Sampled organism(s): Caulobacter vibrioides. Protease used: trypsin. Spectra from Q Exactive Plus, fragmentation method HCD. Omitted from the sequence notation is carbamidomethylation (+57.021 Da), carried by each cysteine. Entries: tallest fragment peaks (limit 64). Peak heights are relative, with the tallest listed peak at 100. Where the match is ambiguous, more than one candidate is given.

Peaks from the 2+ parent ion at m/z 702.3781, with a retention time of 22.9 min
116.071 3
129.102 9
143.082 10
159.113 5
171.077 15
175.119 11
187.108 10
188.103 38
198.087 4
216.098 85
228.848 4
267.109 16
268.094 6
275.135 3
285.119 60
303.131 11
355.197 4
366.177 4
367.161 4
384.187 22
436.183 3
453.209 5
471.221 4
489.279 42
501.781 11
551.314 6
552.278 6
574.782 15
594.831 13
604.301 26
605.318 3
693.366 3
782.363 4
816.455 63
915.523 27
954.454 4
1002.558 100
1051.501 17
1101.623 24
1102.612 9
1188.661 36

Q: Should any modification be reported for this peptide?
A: No modification to report.

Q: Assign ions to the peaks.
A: y1 +R = 175.119 | y4 +GKE = 489.279 | y5 +D = 604.301 | y7 +LV = 816.455 | y8 +V = 915.523 | y9 +S = 1002.558 | y9^2 = 501.781 | y10 +V = 1101.623 | y10^2 = 551.314 | y11 +S = 1188.661 | y11^2 = 594.831 | b2 +NT = 216.098 | b3 +S = 303.131 | b2-18 = 198.087 | b3-18 = 285.119 | b4-18 = 384.187 | b5-18 = 471.221 | a2 = 188.103 | a3 = 275.135 | precursor-18^2 = 693.366 | SV-28 internal = 159.113 | SV internal = 187.108

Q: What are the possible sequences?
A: NTSVSVLVDGKER
Posterior probability: 0.99